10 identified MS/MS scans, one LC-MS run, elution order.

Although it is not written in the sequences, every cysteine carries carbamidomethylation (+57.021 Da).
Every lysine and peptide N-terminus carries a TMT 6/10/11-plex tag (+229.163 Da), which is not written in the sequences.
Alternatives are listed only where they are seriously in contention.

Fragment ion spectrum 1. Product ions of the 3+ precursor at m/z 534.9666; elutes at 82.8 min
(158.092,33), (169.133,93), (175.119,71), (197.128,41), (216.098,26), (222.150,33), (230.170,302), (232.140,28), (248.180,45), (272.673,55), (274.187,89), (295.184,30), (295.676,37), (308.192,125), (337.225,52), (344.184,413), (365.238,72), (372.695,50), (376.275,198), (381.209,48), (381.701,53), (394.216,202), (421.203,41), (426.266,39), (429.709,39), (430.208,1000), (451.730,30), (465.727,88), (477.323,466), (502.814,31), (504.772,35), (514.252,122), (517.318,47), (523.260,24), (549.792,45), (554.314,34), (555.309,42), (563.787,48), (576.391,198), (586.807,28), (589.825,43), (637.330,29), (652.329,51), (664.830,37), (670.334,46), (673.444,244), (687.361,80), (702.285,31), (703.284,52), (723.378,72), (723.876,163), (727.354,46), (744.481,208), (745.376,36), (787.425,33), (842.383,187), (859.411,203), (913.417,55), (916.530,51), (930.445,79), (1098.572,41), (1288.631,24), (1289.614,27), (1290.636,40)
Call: GREDGDAPVTK (99%)
Modified residues: only the fixed ones; Explained intensity: 70%; Protein: DIS3-like exonuclease 2 (DIS3L2, Q8IYB7); Protein positions: 201-211
Ions assigned:
m/z 430.208: b_6(2+)
m/z 477.323: y_2
m/z 344.184: b_4(2+)
m/z 230.170: tag ion
m/z 673.444: y_4
m/z 744.481: y_5
m/z 859.411: b_6
m/z 576.391: y_3
m/z 376.275: y_1
m/z 842.383: b_6-NH3
m/z 514.252: b_8(2+)
m/z 169.133: internal-PV-CO
m/z 465.727: b_7(2+)
m/z 687.361: b_4
m/z 930.445: b_7
m/z 913.417: b_7-NH3
m/z 337.225: y_4(2+)
m/z 916.530: y_7
m/z 372.695: b_5(2+)
m/z 563.787: b_9(2+)
m/z 727.354: b_5-NH3
m/z 670.334: b_4-NH3
m/z 555.309: b_3-NH3
m/z 197.128: internal-PV
m/z 421.203: b_6-H2O(2+)
m/z 426.266: b_2-NH3
m/z 222.150: b_2(2+)

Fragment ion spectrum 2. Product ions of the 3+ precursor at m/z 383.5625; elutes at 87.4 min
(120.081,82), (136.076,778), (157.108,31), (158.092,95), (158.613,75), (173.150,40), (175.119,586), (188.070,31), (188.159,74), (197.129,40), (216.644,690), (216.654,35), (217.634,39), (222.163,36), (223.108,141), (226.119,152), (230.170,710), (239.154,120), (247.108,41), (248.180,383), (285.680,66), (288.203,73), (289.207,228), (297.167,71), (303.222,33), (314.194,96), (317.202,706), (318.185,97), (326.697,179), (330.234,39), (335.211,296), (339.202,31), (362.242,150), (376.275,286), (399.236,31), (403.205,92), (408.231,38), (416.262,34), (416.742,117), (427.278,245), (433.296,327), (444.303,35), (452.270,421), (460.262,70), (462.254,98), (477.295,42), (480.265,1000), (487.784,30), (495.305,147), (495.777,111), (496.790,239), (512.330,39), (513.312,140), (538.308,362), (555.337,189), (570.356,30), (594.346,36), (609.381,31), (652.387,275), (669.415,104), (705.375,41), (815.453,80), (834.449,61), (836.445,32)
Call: SYPQLRR (90%)
Modified residues: only the fixed ones; Explained intensity: 61%; Protein: Annexin A1 (ANXA1, P04083); Protein positions: 229-235
Ions assigned:
m/z 480.265: b_2
m/z 136.076: imm. Y
m/z 230.170: tag ion
m/z 317.202: b_1
m/z 175.119: y_1
m/z 452.270: a_2
m/z 335.211: y_5(2+)
m/z 652.387: y_5-NH3
m/z 427.278: y_3-NH3
m/z 289.207: a_1
m/z 555.337: y_4-NH3
m/z 326.697: y_5-NH3(2+)
m/z 226.119: internal-PQ
m/z 495.305: internal-PQLR
m/z 416.742: y_6(2+)
m/z 669.415: y_5
m/z 462.254: b_2-H2O
m/z 314.194: y_2-NH3
m/z 158.092: y_1-NH3
m/z 815.453: y_6-NH3
m/z 705.375: b_4
m/z 408.231: y_6-NH3(2+)
m/z 444.303: y_3
m/z 157.108: y_1-H2O
m/z 339.202: internal-PQL
m/z 487.784: b_6(2+)

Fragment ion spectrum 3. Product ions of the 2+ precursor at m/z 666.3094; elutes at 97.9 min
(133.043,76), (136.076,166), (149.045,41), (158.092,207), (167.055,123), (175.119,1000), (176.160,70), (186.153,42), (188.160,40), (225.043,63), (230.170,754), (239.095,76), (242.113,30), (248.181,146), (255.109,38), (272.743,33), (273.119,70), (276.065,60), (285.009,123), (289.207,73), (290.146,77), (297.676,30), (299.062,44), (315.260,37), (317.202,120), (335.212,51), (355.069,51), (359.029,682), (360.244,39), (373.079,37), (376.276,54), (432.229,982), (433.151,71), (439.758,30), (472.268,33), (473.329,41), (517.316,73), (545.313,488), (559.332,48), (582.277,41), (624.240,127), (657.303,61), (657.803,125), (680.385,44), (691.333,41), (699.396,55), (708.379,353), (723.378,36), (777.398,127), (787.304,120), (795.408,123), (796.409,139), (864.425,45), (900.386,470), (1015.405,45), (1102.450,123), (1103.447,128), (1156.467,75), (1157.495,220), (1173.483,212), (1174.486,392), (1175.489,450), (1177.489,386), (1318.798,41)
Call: SDLYSSCDR (99%)
Modified residues: only the fixed ones; Explained intensity: 58%; Protein: RNA binding motif protein, X-linked-like-1 (RBMXL1, Q96E39); Protein positions: 332-340
Ions assigned:
m/z 175.119: y_1
m/z 432.229: b_2
m/z 230.170: tag ion
m/z 545.313: b_3
m/z 900.386: y_7
m/z 708.379: b_4
m/z 1157.495: b_8
m/z 158.092: y_1-NH3
m/z 136.076: imm. Y
m/z 624.240: y_5
m/z 777.398: b_5-H2O
m/z 795.408: b_5
m/z 787.304: y_6
m/z 317.202: b_1
m/z 290.146: y_2
m/z 133.043: imm. C(cam)
m/z 517.316: a_3
m/z 289.207: a_1
m/z 433.151: y_3-NH3
m/z 273.119: y_2-NH3
m/z 657.303: prec-H2O(2+)
m/z 276.065: internal-CD
m/z 864.425: b_6-H2O
m/z 1015.405: y_8
m/z 680.385: a_4

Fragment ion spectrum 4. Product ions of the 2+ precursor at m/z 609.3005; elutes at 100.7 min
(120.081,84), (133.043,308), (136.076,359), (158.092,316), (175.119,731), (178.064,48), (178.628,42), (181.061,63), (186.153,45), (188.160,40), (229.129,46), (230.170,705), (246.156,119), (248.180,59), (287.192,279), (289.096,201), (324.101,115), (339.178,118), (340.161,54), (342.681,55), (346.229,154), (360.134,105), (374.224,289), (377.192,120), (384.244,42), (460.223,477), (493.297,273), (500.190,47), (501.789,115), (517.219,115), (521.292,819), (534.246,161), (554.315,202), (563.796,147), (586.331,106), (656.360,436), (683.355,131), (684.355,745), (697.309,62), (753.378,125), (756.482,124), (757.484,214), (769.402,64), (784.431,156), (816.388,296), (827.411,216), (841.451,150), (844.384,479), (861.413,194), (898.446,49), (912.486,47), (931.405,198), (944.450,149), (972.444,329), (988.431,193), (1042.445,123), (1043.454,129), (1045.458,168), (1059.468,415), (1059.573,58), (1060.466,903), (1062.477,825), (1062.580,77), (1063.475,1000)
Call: GSFYCQAR (99%)
Modified residues: only the fixed ones; Explained intensity: 50%; Protein: Fibulin-2 (FBLN2, P98095); Protein positions: 786-793
Ions assigned:
m/z 521.292: b_3
m/z 684.355: b_4
m/z 175.119: y_1
m/z 230.170: tag ion
m/z 844.384: b_5
m/z 656.360: a_4
m/z 136.076: imm. Y
m/z 972.444: b_6
m/z 158.092: y_1-NH3
m/z 133.043: imm. C(cam)
m/z 816.388: a_5
m/z 374.224: b_2
m/z 287.192: b_1
m/z 493.297: a_3
m/z 931.405: y_7
m/z 534.246: y_4
m/z 346.229: a_2
m/z 944.450: a_6
m/z 246.156: y_2
m/z 517.219: y_4-NH3
m/z 360.134: internal-CQA
m/z 120.081: imm. F
m/z 697.309: y_5
m/z 229.129: y_2-NH3

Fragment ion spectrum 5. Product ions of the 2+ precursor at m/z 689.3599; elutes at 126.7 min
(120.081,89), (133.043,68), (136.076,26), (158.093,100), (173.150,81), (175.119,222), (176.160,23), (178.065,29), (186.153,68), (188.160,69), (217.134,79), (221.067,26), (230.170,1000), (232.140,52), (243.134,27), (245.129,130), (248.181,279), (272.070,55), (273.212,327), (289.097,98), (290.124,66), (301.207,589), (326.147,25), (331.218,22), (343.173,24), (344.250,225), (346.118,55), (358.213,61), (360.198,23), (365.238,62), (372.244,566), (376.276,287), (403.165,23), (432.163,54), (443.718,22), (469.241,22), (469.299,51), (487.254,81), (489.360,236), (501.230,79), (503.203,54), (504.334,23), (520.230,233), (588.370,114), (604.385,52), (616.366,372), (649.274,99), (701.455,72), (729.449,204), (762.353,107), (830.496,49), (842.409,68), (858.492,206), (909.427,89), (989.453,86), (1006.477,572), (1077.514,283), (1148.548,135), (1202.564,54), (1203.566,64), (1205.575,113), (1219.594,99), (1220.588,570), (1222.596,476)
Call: AAPFLECQGR (99%)
Modified residues: only the fixed ones; Explained intensity: 67%; Protein: Collagen alpha-4(IV) chain (COL4A4, P53420); Protein positions: 1628-1637
Ions assigned:
m/z 230.170: tag ion
m/z 301.207: b_1
m/z 1006.477: y_8
m/z 372.244: b_2
m/z 616.366: b_4
m/z 273.212: a_1
m/z 1077.514: y_9
m/z 520.230: y_4
m/z 344.250: a_2
m/z 175.119: y_1
m/z 858.492: b_6
m/z 729.449: b_5
m/z 245.129: internal-PF
m/z 588.370: a_4
m/z 762.353: y_6
m/z 158.093: y_1-NH3
m/z 649.274: y_5
m/z 289.097: internal-CQ
m/z 120.081: imm. F
m/z 909.427: y_7
m/z 989.453: y_8-NH3
m/z 487.254: internal-PFLE
m/z 217.134: internal-PF-CO
m/z 701.455: a_5
m/z 133.043: imm. C(cam)
m/z 358.213: internal-PFL
m/z 346.118: internal-CQG
m/z 503.203: y_4-NH3
m/z 232.140: y_2
m/z 469.299: b_3
m/z 830.496: a_6
m/z 243.134: internal-LE
m/z 343.173: y_3-NH3
m/z 403.165: internal-LEC
m/z 360.198: y_3

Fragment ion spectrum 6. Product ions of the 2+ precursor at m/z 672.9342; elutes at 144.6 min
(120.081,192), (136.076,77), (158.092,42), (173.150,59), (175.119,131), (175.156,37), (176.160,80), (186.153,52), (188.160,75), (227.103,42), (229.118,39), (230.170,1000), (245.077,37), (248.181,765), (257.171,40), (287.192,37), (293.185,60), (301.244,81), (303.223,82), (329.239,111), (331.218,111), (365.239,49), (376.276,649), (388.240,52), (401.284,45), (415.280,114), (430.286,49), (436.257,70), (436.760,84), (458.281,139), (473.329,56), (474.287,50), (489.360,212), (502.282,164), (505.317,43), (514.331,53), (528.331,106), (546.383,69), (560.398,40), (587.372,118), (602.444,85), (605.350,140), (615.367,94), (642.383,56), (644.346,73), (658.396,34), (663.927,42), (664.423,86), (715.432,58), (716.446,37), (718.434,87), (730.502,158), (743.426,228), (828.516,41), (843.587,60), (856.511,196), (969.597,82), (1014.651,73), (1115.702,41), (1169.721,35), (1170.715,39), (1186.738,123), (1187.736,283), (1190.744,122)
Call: TGNLGALIK (99%)
Modified residues: only the fixed ones; Explained intensity: 48%; Protein: Dymeclin (DYM, Q7RTS9); Protein positions: 71-79
Ions assigned:
m/z 230.170: tag ion
m/z 376.276: y_1
m/z 743.426: b_6
m/z 489.360: y_2
m/z 856.511: b_7
m/z 502.282: b_3
m/z 730.502: y_5
m/z 587.372: a_4
m/z 331.218: b_1
m/z 615.367: b_4
m/z 664.423: prec-NH3(2+)
m/z 602.444: y_3
m/z 969.597: b_8
m/z 303.223: a_1
m/z 1014.651: y_8
m/z 843.587: y_6
m/z 715.432: a_6
m/z 388.240: b_2
m/z 474.287: a_3
m/z 663.927: prec-H2O(2+)
m/z 828.516: a_7

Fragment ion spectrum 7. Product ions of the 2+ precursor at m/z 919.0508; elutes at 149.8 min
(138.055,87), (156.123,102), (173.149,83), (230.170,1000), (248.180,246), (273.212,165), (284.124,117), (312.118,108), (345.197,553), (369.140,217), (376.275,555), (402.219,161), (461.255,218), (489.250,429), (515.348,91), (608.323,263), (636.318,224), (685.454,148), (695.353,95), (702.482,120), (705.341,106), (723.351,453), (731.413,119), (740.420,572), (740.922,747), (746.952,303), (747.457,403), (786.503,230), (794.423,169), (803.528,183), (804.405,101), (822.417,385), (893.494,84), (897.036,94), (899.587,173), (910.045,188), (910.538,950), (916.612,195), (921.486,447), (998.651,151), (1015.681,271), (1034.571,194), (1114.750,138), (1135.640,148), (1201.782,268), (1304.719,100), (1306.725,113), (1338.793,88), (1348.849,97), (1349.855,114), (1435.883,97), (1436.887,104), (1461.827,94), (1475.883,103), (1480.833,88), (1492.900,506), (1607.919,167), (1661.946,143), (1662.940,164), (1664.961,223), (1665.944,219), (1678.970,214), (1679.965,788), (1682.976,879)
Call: DGSFSVVITGLRK (99%)
Modified residues: only the fixed ones; Explained intensity: 64%; Protein: Polymeric immunoglobulin receptor (PIGR, P01833); Protein positions: 305-317
Ions assigned:
m/z 230.170: tag ion
m/z 910.538: prec-NH3(2+)
m/z 376.275: y_1
m/z 345.197: b_1
m/z 1492.900: y_12
m/z 723.351: b_5
m/z 921.486: b_7
m/z 489.250: b_3
m/z 747.457: y_12(2+)+i
m/z 822.417: b_6
m/z 746.952: y_12(2+)
m/z 1015.681: y_7
m/z 1201.782: y_9
m/z 608.323: a_4
m/z 786.503: y_5-NH3
m/z 636.318: b_4
m/z 461.255: a_3
m/z 916.612: y_6
m/z 1034.571: b_8
m/z 910.045: prec-H2O(2+)
m/z 803.528: y_5
m/z 899.587: y_6-NH3
m/z 794.423: a_6
m/z 402.219: b_2
m/z 998.651: y_7-NH3
m/z 685.454: y_4-NH3
m/z 1114.750: y_8
m/z 702.482: y_4
m/z 731.413: b_12(2+)
m/z 1349.855: y_10+i
m/z 705.341: b_5-H2O
m/z 1436.887: y_11+i
m/z 1475.883: y_12-NH3
m/z 804.405: b_6-H2O
m/z 1435.883: y_11
m/z 1348.849: y_10
m/z 695.353: a_5
m/z 1461.827: b_12
m/z 515.348: y_2-NH3
m/z 893.494: a_7

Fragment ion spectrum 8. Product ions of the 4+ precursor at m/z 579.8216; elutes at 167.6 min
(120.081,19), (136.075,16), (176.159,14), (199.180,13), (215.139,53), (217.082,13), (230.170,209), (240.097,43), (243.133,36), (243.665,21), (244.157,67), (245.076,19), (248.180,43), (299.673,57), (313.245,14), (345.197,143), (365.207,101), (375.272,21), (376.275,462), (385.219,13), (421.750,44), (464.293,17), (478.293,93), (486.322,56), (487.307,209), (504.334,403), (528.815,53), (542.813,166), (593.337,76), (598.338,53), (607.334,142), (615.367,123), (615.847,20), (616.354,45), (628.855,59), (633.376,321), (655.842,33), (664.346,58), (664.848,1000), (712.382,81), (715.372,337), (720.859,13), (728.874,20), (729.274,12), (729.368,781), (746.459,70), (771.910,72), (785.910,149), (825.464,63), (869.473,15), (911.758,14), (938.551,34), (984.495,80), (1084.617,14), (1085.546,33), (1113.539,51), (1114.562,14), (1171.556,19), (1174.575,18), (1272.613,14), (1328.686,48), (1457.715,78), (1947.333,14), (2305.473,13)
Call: DIRDLLEEDELLEQK (99%)
Modified residues: only the fixed ones; Explained intensity: 78%; Protein: Tyrosine-protein phosphatase non-receptor type 23 (PTPN23, Q9H3S7); Protein positions: 458-472
Ions assigned:
m/z 664.848: b_9(2+)
m/z 729.368: b_10(2+)
m/z 376.275: y_1
m/z 504.334: y_2
m/z 633.376: y_3
m/z 487.307: y_2-NH3
m/z 230.170: tag ion
m/z 542.813: b_7(2+)
m/z 785.910: b_11(2+)
m/z 345.197: b_1
m/z 607.334: b_8(2+)
m/z 615.367: y_3-H2O
m/z 365.207: b_4(2+)
m/z 478.293: b_6(2+)
m/z 712.382: b_4-NH3
m/z 746.459: y_4
m/z 244.157: y_2-NH3(2+)
m/z 825.464: b_5-NH3
m/z 486.322: y_2-H2O
m/z 215.139: internal-LE-CO
m/z 1328.686: b_9
m/z 616.354: y_3-NH3
m/z 421.750: b_5(2+)
m/z 243.133: internal-LE
m/z 938.551: b_6-NH3
m/z 655.842: b_9-H2O(2+)
m/z 245.076: internal-ED
m/z 1084.617: b_7
m/z 720.859: b_10-NH3(2+)
m/z 217.082: internal-ED-CO
m/z 385.219: internal-IRD

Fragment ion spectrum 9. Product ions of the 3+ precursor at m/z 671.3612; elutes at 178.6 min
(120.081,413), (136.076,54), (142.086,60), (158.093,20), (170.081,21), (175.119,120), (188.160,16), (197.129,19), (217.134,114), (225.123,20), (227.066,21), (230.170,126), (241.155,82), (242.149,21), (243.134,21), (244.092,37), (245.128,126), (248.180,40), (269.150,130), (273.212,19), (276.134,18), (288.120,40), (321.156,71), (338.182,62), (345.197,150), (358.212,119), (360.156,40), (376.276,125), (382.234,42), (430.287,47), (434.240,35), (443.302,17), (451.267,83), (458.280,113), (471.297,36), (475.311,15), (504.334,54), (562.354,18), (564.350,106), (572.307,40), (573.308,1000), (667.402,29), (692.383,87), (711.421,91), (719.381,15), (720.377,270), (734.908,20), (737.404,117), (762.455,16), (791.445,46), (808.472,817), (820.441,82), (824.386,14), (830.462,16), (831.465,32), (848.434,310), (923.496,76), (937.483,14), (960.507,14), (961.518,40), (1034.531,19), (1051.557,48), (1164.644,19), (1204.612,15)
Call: DLDFQLQDPFLLYR (99%)
Modified residues: only the fixed ones; Explained intensity: 82%; Protein: mRNA-decapping enzyme 1B (DCP1B, Q8IZD4); Protein positions: 90-103
Ions assigned:
m/z 573.308: b_3
m/z 808.472: y_6
m/z 120.081: imm. F
m/z 848.434: b_5
m/z 720.377: b_4
m/z 345.197: b_1
m/z 230.170: tag ion
m/z 245.128: internal-PF
m/z 175.119: y_1
m/z 358.212: internal-PFL
m/z 217.134: internal-PF-CO
m/z 458.280: b_2
m/z 564.350: y_4
m/z 711.421: y_5
m/z 692.383: a_4
m/z 451.267: y_3
m/z 820.441: a_5
m/z 923.496: y_7
m/z 321.156: y_2-NH3
m/z 338.182: y_2
m/z 136.076: imm. Y
m/z 1051.557: y_8
m/z 430.287: a_2
m/z 791.445: y_6-NH3
m/z 360.156: internal-DPF
m/z 961.518: b_6
m/z 244.092: internal-QD
m/z 471.297: internal-PFLL
m/z 434.240: y_3-NH3
m/z 242.149: internal-QL
m/z 158.093: y_1-NH3
m/z 1034.531: y_8-NH3
m/z 1164.644: y_9
m/z 276.134: internal-FQ
m/z 1204.612: b_8

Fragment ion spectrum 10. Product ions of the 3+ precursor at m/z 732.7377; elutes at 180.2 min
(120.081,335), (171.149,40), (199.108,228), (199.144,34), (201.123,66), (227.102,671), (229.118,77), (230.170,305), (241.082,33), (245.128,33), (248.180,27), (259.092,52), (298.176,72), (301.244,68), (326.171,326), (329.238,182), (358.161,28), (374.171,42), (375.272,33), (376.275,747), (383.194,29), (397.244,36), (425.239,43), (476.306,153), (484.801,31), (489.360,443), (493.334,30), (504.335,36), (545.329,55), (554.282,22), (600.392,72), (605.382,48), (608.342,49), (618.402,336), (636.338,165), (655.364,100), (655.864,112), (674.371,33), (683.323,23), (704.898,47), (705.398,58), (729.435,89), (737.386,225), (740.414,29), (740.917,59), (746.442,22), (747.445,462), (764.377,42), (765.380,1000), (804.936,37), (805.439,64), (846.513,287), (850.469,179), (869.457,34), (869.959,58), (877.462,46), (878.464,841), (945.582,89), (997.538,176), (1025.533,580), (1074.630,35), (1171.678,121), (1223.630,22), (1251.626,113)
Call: VFCELFPEVVEEIK (99%)
Modified residues: only the fixed ones; Explained intensity: 89%; Protein: Ubiquitin-conjugating enzyme E2 J2 (UBE2J2, Q8N2K1); Protein positions: 155-168
Ions assigned:
m/z 765.380: b_4
m/z 878.464: b_5
m/z 376.275: y_1
m/z 227.102: internal-PE
m/z 1025.533: b_6
m/z 747.445: y_4
m/z 489.360: y_2
m/z 618.402: y_3
m/z 120.081: imm. F
m/z 326.171: internal-PEV
m/z 230.170: tag ion
m/z 846.513: y_5
m/z 199.108: internal-PE-CO
m/z 737.386: a_4
m/z 329.238: b_1
m/z 850.469: a_5
m/z 997.538: a_6
m/z 636.338: b_3
m/z 476.306: b_2
m/z 1171.678: y_8
m/z 1251.626: b_8
m/z 945.582: y_6
m/z 729.435: y_4-H2O
m/z 229.118: internal-EV
m/z 600.392: y_3-H2O
m/z 301.244: a_1
m/z 201.123: internal-EV-CO
m/z 259.092: internal-EE
m/z 608.342: a_3
m/z 425.239: internal-PEVV
m/z 374.171: internal-FPE
m/z 171.149: internal-VV-CO
m/z 1074.630: y_7
m/z 199.144: internal-VV
m/z 241.082: internal-EE-H2O
m/z 245.128: internal-FP
m/z 358.161: internal-VEE
m/z 683.323: internal-PEVVEE
m/z 554.282: internal-PEVVE
m/z 1223.630: a_8

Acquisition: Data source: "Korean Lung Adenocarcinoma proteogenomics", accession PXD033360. Species of origin: Homo sapiens. Conditions of this sample: material: lung tissue; clinical group: never-smoker lung adenocarcinoma without EGFR or ALK alteration; extract: tryptic peptides, high-pH reversed-phase fraction, global proteome; fraction: 21. Proteins were cut into peptides with trypsin. Spectra were recorded on Q Exactive using HCD fragmentation.